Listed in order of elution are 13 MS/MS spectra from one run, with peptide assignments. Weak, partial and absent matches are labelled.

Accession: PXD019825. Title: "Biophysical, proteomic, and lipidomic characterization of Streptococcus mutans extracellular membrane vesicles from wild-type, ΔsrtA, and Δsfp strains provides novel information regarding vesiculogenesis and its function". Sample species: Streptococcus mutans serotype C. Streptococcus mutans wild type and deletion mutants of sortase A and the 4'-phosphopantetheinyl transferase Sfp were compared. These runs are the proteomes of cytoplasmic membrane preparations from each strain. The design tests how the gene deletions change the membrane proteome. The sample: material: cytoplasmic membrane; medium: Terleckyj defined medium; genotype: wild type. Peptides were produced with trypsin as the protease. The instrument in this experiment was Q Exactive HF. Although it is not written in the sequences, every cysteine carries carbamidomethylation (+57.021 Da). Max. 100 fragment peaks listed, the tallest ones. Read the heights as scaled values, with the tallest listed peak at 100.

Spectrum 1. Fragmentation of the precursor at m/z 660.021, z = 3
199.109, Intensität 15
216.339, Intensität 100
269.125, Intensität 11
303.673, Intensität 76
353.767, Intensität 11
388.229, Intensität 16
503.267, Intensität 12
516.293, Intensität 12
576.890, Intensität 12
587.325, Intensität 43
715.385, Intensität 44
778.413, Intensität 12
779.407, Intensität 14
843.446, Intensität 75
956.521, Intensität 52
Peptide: QTGKLPGNPEIQQAQAAAR
Assignment confidence: probable, 90%
Bond coverage: 6 of 18
Protein match: ATP-dependent Clp protease ATP-binding subunit (IGS65_003420, A0AAX1K4C1)
Position in protein: 51-69
Species: Streptococcus mutans
Measured neutral mass: 1977.041 Da
Order not shown by the fragments: Q1-E10, A16-R19
Peak labels: 388.229 is y4; 516.293 is y5 +Q; 587.325 is y6 +A; 715.385 is y7 +Q; 843.446 is y8 +Q; 956.521 is y9 +I; 269.125 is b3-H2O; 778.413 is b8-H2O; 779.407 is b8-NH3

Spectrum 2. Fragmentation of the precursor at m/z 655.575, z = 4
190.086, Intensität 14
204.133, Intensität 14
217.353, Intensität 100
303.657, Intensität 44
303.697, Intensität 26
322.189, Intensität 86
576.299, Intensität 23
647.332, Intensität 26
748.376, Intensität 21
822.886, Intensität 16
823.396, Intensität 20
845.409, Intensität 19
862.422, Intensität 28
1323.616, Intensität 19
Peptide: IAHPDDVKSHYYFAINTADEKGK
Assignment confidence: probable, 90%
Bond coverage: 7 of 22
Protein match: Homoserine dehydrogenase (IGS65_003390, A0AAX1K4B2)
Position in protein: 340-362
Species: Streptococcus mutans
Measured neutral mass: 2618.271 Da
Order not shown by the fragments: I1-H3, P4-V7, K8-A14, N16-T17, D19-K21, G22-K23
Peak labels: 204.133 is y2 +GK; 576.299 is y5 +DEK; 647.332 is y6 +A; 862.422 is y8 +NT; 322.189 is b3 +IAH; 748.376 is b7; 822.886 is b14(2+); 845.409 is y8-NH3; 823.396 is b14(2+) M+1

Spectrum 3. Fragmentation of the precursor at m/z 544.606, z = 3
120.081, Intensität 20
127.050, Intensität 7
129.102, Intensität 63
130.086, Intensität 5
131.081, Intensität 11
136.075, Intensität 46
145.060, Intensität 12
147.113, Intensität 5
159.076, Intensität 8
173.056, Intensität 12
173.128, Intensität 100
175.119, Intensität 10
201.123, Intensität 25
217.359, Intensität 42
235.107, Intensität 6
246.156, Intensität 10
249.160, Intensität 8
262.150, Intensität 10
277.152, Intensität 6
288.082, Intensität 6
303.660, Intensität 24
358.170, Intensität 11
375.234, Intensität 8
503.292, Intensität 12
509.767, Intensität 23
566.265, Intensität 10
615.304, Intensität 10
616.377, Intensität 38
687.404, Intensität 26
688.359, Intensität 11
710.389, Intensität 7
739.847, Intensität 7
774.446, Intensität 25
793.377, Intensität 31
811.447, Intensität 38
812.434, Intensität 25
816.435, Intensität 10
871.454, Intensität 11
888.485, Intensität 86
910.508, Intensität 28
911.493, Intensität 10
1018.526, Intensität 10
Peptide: DGDSAYLVTNNHVVK
Assignment confidence: confident, 99%
Bond coverage: 7 of 14
Protein match: Trypsin-like peptidase domain-containing protein (IGS65_007600, A0AAX1K1I7)
Position in protein: 116-130
Species: Streptococcus mutans
Measured neutral mass: 1630.796 Da
Order not shown by the fragments: D1-G2, S4-L7, N10-H12
Peak labels: 147.113 is y1 +K; 173.128 is y3(2+) +VV; 710.389 is y6 +NNH; 811.447 is y7 +T; 910.508 is y8 +V; 173.056 is b2 +DG; 288.082 is b3 +D; 129.102 is y1-H2O; 130.086 is y1-NH3; 503.292 is y9-H2O(2+); 145.060 is a2; 136.075 is imm. Y

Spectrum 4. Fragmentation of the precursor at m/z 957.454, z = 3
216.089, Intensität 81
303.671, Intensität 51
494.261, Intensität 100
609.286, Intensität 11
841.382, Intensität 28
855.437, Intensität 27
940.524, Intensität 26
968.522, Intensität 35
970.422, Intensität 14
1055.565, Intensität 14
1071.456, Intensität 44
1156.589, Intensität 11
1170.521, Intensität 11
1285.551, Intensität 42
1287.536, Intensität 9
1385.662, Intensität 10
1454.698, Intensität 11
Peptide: VNLRGNSNISTGGDSIDVTETMDPSYK
Assignment confidence: probable, 90%
Bond coverage: 12 of 26
Protein match: Glutathione biosynthesis bifunctional protein GshAB (gshAB, Q8DW15)
Position in protein: 652-678
Species: Streptococcus mutans
Measured neutral mass: 2869.340 Da
Order not shown by the fragments: V1-N8, G12-D14, S15-I16, T21-M22, P24-K27
Peak labels: 494.261 is y4; 609.286 is y5 +D; 841.382 is y7 +TM; 970.422 is y8 +E; 1071.456 is y9 +T; 1170.521 is y10 +V; 1285.551 is y11 +D; 855.437 is b8; 968.522 is b9 +I; 1055.565 is b10 +S; 1156.589 is b11 +T; 1385.662 is b14 +GGD; 1454.698 is b15-H2O; 940.524 is a9

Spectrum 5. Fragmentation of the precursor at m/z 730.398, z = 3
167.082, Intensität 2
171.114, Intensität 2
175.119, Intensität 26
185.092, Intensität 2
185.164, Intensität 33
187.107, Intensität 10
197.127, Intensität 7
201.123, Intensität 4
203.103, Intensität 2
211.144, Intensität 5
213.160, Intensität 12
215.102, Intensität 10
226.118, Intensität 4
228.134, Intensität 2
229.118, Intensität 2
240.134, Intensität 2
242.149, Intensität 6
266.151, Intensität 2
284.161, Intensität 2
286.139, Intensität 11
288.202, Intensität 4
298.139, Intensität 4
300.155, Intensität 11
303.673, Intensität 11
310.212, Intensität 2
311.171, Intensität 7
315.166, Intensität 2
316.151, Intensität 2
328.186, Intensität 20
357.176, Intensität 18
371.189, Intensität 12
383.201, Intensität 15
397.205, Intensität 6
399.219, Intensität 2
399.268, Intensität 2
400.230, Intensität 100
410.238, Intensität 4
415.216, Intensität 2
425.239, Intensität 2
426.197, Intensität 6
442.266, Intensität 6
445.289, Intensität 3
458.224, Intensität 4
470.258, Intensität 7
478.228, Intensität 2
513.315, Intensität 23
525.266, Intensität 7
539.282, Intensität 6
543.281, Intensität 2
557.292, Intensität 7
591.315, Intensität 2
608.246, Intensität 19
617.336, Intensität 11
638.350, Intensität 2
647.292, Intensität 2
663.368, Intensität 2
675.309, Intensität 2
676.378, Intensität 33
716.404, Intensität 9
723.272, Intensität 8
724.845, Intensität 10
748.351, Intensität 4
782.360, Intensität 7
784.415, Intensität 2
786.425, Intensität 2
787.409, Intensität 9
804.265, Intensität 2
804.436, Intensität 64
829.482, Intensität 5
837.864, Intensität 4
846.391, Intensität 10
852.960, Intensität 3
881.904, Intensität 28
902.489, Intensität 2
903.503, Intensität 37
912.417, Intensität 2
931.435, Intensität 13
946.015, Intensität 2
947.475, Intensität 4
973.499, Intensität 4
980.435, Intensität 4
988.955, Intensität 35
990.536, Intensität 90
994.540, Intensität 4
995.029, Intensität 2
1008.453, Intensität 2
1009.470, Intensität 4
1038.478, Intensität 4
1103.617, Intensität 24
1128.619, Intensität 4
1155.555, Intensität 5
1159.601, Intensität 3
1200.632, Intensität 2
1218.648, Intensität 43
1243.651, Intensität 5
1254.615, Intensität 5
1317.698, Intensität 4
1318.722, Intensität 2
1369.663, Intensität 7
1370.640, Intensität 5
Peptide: TTPSVVSFKNGEIIVGDAAKR
Assignment confidence: probable, 90%
Bond coverage: 7 of 20
Protein match: Chaperone protein DnaK (dnaK, O06942)
Position in protein: 35-55
Species: Streptococcus mutans
Measured neutral mass: 2188.172 Da
Order not shown by the fragments: S4-I13, G16-D17, A18-K20
Peak labels: 175.119 is y1 +R; 445.289 is y4 +AAK; 617.336 is y6 +GD; 716.404 is y7 +V; 829.482 is y8 +I; 203.103 is b2 +TT; 300.155 is b3 +P; 543.281 is y5-NH3; 185.092 is b2-H2O

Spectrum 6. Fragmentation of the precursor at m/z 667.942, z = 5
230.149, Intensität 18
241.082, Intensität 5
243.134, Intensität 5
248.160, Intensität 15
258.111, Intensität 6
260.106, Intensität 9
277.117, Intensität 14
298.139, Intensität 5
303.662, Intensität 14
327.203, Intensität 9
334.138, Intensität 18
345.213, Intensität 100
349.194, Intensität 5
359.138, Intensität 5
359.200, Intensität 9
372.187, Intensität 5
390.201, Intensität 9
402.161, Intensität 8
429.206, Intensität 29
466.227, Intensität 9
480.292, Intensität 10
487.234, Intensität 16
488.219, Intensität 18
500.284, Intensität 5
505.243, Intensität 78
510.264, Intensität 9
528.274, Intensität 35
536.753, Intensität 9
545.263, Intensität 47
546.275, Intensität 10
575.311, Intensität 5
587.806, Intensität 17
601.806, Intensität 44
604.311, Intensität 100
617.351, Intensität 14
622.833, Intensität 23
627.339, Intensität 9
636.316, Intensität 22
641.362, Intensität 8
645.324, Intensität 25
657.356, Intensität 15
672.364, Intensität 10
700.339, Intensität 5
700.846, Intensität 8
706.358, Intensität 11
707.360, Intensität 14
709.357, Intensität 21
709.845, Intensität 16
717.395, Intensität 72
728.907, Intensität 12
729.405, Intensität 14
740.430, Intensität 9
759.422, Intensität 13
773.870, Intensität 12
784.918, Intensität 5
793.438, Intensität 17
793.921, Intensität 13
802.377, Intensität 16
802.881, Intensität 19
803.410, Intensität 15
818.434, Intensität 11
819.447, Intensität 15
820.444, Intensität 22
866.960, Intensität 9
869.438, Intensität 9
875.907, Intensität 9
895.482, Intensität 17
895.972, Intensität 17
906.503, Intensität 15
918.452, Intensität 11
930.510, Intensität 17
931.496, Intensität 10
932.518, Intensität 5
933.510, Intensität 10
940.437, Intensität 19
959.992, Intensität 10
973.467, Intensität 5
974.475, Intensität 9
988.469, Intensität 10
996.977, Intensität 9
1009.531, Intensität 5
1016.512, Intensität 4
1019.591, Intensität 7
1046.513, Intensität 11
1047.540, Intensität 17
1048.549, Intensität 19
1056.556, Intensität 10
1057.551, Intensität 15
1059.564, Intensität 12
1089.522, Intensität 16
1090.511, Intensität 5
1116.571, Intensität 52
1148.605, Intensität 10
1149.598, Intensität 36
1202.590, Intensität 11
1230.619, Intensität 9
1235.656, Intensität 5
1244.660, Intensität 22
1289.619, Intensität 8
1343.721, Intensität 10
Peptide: TKHIHWDGNLSQEGFEIVKGEGGVIVCPTK
Assignment confidence: confident, 99%
Bond coverage: 22 of 29
Protein match: Sua5/YciO/YrdC/YwlC family protein (IGS65_001690, A0AAX1K366)
Position in protein: 2-31
Species: Streptococcus mutans
Measured neutral mass: 3334.674 Da
Order not shown by the fragments: T1-K2, H3-I4, W6-D7, G8-N9, G22-V24, T29-K30
Peak labels: 248.160 is y2 +TK; 345.213 is y3 +P; 505.243 is y4 +C; 604.311 is y5 +V; 717.395 is y6 +I; 359.200 is y6(2+); 930.510 is y9 +GGV; 1059.564 is y10 +E; 1116.571 is y11 +G; 1244.660 is y12 +K; 622.833 is y12(2+); 1343.721 is y13 +V; 672.364 is y13(2+); 728.907 is y14(2+) +I; 793.438 is y15(2+) +E; 866.960 is y16(2+) +F; 895.482 is y17(2+) +G; 959.992 is y18(2+) +E; 230.149 is b2 +TK; 480.292 is b4 +HI; 617.351 is b5 +H; 918.452 is b7 +WD; 1089.522 is b9 +GN; 545.263 is b9(2+); 1202.590 is b10 +L; 601.806 is b10(2+); 1289.619 is b11 +S; 645.324 is b11(2+); 709.357 is b12(2+) +Q; 773.870 is b13(2+) +E; 802.377 is b14(2+) +G; 875.907 is b15(2+) +F; 940.437 is b16(2+) +E; 996.977 is b17(2+) +I; 1046.513 is b18(2+) +V; 327.203 is y3-H2O; 487.234 is y4-H2O; 488.219 is y4-NH3; 784.918 is y15-NH3(2+); 349.194 is b3-H2O; 536.753 is b9-NH3(2+); 636.316 is b11-H2O(2+); 700.339 is b12-H2O(2+); 700.846 is b12-NH3(2+); 988.469 is b17-NH3(2+); 243.134 is internal EI; 260.106 is internal VC; 277.117 is internal FE; 334.138 is internal EGF; 359.138 is internal CPT; 372.187 is internal GNLS; 390.201 is internal FEI; 402.161 is internal SQEG; 729.405 is y14(2+) M+1; 802.881 is b14(2+) M+1

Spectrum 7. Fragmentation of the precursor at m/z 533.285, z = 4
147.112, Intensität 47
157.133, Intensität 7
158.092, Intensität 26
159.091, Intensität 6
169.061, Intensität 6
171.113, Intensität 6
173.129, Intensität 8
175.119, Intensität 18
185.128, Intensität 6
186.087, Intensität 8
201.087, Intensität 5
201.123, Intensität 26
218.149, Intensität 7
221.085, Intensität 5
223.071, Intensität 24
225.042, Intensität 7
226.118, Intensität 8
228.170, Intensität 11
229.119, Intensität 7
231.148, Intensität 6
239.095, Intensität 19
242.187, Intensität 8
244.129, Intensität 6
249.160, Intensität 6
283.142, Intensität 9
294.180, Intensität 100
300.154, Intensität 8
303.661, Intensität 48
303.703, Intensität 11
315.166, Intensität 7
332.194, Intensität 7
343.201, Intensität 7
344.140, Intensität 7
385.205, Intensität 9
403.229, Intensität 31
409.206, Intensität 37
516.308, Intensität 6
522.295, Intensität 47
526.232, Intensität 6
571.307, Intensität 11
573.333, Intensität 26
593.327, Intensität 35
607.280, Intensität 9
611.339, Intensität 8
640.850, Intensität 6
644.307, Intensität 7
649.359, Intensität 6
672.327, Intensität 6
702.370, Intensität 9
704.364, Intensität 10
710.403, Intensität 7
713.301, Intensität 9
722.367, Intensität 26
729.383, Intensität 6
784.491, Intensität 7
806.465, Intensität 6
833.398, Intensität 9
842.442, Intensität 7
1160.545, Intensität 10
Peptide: VKDLDASLKFYQEALDFK
Assignment confidence: confident, 99%
Bond coverage: 12 of 17
Protein match: Aldoketomutase (lguL, Q8DSZ8)
Position in protein: 10-27
Species: Streptococcus mutans
Measured neutral mass: 2129.111 Da
Order not shown by the fragments: V1-K2, L4-D5, A6-S7, L8-K9, F10-Y11
Peak labels: 147.112 is y1 +K; 294.180 is y2 +F; 409.206 is y3 +D; 522.295 is y4 +L; 593.327 is y5 +A; 722.367 is y6 +E; 1160.545 is y9 +FYQ; 228.170 is b2 +VK; 343.201 is b3 +D; 571.307 is b5 +LD; 729.383 is b7 +AS; 640.850 is b11(2+); 704.364 is y6-H2O; 833.398 is y7-NH3; 157.133 is internal AL-CO; 173.129 is internal SL-CO; 185.128 is internal AL; 201.087 is internal EA; 201.123 is internal SL; 229.119 is internal DL; 242.187 is internal LK; 244.129 is internal KD; 300.154 is internal LDA

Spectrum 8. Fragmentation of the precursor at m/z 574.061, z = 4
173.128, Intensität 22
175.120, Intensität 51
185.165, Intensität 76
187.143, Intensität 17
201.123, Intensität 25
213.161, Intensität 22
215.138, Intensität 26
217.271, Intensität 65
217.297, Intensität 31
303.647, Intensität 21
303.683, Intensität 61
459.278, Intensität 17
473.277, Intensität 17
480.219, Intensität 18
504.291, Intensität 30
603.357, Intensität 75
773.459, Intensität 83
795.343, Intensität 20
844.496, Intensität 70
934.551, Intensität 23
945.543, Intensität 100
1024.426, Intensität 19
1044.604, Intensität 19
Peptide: SNDNHNIVELLVTAGIVNSKR
Assignment confidence: probable, 90%
Bond coverage: 8 of 20
Protein match: Tyrosine--tRNA ligase (tyrS, Q8DS44)
Position in protein: 348-368
Species: Streptococcus mutans
Measured neutral mass: 2292.215 Da
Order not shown by the fragments: S1-I7, V8-L11, G15-I16, N18-K20
Peak labels: 175.120 is y1 +R; 504.291 is y4 +NSK; 603.357 is y5 +V; 773.459 is y7 +GI; 844.496 is y8 +A; 945.543 is y9 +T; 473.277 is y9(2+); 1044.604 is y10 +V; 795.343 is b7; 173.128 is internal VT-CO; 185.165 is internal IV-CO; 201.123 is internal VT; 213.161 is internal IV

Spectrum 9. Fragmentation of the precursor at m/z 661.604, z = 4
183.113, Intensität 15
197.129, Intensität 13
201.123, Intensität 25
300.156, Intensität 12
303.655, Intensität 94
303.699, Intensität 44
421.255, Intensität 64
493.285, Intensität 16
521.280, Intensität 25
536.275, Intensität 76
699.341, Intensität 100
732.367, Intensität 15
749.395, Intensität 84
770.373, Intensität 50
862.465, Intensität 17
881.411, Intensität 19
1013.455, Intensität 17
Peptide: NGIHVIDLQQTVKLADQAYDFVR
Assignment confidence: probable, 90%
Bond coverage: 8 of 22
Protein match: Small ribosomal subunit protein uS2 (rpsB, Q8DS11)
Position in protein: 36-58
Species: Streptococcus mutans
Measured neutral mass: 2642.387 Da
Order not shown by the fragments: N1-V5, I6-D7, Q9-A15, D16-Q17, F21-R23
Peak labels: 421.255 is y3 +FVR; 536.275 is y4 +D; 699.341 is y5 +Y; 770.373 is y6 +A; 1013.455 is y8 +DQ; 521.280 is b5; 749.395 is b7 +ID; 862.465 is b8 +L; 881.411 is y7-NH3; 732.367 is b7-NH3; 493.285 is a5; 183.113 is internal TV-H2O; 201.123 is internal TV

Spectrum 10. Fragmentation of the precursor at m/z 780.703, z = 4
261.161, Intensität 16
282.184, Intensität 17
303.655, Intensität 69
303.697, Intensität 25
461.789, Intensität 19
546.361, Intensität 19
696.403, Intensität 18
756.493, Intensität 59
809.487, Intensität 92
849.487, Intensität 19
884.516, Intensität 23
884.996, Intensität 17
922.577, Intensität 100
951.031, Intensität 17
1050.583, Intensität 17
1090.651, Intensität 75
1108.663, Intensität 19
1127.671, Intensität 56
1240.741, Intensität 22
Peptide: LLRPDTILVSIMAVNNEIGSVQPIKAISK
Assignment confidence: probable, 90%
Bond coverage: 9 of 28
Protein match: Cysteine desulfurase (IGS65_003920, A0AAX1K561)
Position in protein: 134-162
Species: Streptococcus mutans
Measured neutral mass: 3118.783 Da
Order not shown by the fragments: L1-T6, V9-S10, I11-M12, A13-E17, G19-Q22, P23-I24, K25-K29
Peak labels: 546.361 is y5; 756.493 is y7 +PI; 1127.671 is y11; 1240.741 is y12 +I; 884.516 is y17(2+); 696.403 is b6; 809.487 is b7 +I; 922.577 is b8 +L; 461.789 is b8(2+); 1108.663 is b10 +VS; 1090.651 is b10-H2O

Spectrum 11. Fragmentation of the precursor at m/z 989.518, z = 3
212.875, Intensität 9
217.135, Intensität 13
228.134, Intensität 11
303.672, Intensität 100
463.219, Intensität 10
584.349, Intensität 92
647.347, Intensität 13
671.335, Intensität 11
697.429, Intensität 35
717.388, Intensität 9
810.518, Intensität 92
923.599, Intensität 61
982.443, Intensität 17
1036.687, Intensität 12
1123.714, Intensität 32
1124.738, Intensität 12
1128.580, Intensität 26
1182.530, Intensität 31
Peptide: GQTEAALSQGFTYQETMSLIILPQAIR
Assignment confidence: probable, 90%
Bond coverage: 7 of 26
Protein match: Amino acid ABC transporter permease (IGS65_001105, A0AAX1K3L1)
Position in protein: 131-157
Species: Streptococcus mutans
Measured neutral mass: 2965.532 Da
Order not shown by the fragments: G1-L7, S8-M17, P23-R27
Peak labels: 584.349 is y5; 697.429 is y6 +L; 810.518 is y7 +I; 923.599 is y8 +I; 1036.687 is y9 +L; 1123.714 is y10 +S; 671.335 is b7

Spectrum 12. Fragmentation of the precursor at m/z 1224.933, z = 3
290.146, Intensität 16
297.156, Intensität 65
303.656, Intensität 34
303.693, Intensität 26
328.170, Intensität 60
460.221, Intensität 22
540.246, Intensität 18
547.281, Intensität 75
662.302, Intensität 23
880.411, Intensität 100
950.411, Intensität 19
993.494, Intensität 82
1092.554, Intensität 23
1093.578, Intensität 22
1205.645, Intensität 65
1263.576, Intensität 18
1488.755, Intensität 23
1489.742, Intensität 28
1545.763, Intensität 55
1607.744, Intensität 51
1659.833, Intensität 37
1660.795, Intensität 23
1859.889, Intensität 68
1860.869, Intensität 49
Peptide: MTINPAQLYDFDAGYLAENGPADLVIFADKEDR
Assignment confidence: probable, 90%
Bond coverage: 12 of 32
Protein match: Dihydroorotase (pyrC, A0AAX1K3H1)
Position in protein: 353-385
Species: Streptococcus mutans
Measured neutral mass: 3671.777 Da
Order not shown by the fragments: M1-N4, P5-L16, A17-E18, P21-D23, F27-A28, K30-E31, D32-R33
Peak labels: 290.146 is y2 +DR; 547.281 is y4 +KE; 662.302 is y5 +D; 880.411 is y7 +FA; 993.494 is y8 +I; 1092.554 is y9 +V; 1205.645 is y10 +L; 1488.755 is y13 +PAD; 1545.763 is y14 +G; 1659.833 is y15 +N; 1859.889 is y17 +AE; 460.221 is b4; 328.170 is b3-H2O; 540.246 is b5-NH3; 297.156 is internal PAQ

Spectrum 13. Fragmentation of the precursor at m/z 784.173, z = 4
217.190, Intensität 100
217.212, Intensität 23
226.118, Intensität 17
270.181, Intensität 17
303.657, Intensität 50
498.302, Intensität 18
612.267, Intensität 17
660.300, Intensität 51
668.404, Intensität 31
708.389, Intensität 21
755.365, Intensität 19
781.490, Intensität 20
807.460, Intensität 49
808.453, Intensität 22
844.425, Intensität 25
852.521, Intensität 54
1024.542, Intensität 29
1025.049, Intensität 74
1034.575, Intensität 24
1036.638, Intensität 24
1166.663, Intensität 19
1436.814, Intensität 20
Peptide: SLPQATFDLLPVGDGGEGTLEALALGLHLTK
Assignment confidence: possible, 60%
Other possibilities: anything else (possible, 40%)
Measured neutral mass: 3132.663 Da
Peak labels: 498.302 is y4; 668.404 is y6 +GL; 781.490 is y7 +L; 852.521 is y8 +A; 1036.638 is y10 +AL; 1436.814 is y14; 1024.542 is y21(2+); 270.181 is a3